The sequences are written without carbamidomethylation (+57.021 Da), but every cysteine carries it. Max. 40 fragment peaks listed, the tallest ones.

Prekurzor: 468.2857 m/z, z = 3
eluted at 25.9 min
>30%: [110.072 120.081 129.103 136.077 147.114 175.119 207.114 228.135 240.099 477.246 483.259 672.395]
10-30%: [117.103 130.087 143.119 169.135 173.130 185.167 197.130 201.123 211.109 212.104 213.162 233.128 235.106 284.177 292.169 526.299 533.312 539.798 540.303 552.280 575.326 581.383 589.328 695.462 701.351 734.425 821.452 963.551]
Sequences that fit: unknown
Observed mass: 1401.835 Da

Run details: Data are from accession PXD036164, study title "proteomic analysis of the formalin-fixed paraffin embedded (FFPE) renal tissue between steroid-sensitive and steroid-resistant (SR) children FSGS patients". The sample under study is from Homo sapiens. Sample details: material: kidney biopsy, formalin-fixed paraffin-embedded; clinical group: focal segmental glomerulosclerosis (children). The protease here was trypsin. The peptide ions were fragmented by HCD; the mass spectrometer was Q Exactive HF.